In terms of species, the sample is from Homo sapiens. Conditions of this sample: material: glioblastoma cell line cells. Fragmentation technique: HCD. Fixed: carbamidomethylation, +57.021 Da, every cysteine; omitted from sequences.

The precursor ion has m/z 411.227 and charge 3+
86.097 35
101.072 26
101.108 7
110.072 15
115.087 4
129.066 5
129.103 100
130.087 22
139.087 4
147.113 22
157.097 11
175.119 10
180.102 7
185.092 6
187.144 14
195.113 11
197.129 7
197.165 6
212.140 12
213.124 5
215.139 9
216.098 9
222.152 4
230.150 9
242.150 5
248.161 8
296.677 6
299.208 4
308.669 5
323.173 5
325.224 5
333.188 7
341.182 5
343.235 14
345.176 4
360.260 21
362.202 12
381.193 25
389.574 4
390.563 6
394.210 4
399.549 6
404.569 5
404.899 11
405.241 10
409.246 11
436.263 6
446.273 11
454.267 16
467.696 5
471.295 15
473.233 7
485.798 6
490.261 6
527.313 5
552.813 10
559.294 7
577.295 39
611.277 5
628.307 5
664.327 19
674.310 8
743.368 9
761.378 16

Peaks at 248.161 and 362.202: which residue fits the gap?
gap=114.041; residue=asparagine (N); residue mass=114.043

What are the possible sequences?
{"KTLQPSSQNTK": "99%"}

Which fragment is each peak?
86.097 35 immonium L/I
101.072 26 immonium Q
101.108 7 a(1)
110.072 15 unknown
115.087 4 unknown
129.066 5 unknown
129.103 100 y(1)-18
130.087 22 y(1)-17
139.087 4 unknown
147.113 22 y(1)
157.097 11 internal-PS-28
175.119 10 unknown
180.102 7 unknown
185.092 6 internal-PS
187.144 14 internal-TL-28
195.113 11 unknown
197.129 7 internal-TL-18
197.165 6 unknown
212.140 12 b(2)-18
213.124 5 b(2)-17
215.139 9 internal-TL
216.098 9 internal-SQ
222.152 4 unknown
230.150 9 b(2)
242.150 5 internal-LQ
248.161 8 y(2)
296.677 6 unknown
299.208 4 unknown
308.669 5 unknown
323.173 5 unknown
325.224 5 b(3)-18
333.188 7 unknown
341.182 5 unknown
343.235 14 b(3)
345.176 4 y(3)-17
360.260 21 unknown
362.202 12 y(3)
381.193 25 y(7)^2+
389.574 4 unknown
390.563 6 unknown
394.210 4 unknown
399.549 6 unknown
404.569 5 unknown
404.899 11 unknown
405.241 10 unknown
409.246 11 unknown
436.263 6 unknown
446.273 11 unknown
454.267 16 b(4)-17
467.696 5 unknown
471.295 15 b(4)
473.233 7 y(4)-17
485.798 6 unknown
490.261 6 y(4)
527.313 5 unknown
552.813 10 unknown
559.294 7 unknown
577.295 39 y(5)
611.277 5 unknown
628.307 5 unknown
664.327 19 y(6)
674.310 8 unknown
743.368 9 y(7)-18
761.378 16 y(7)

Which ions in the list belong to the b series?
b2, b3 and b4.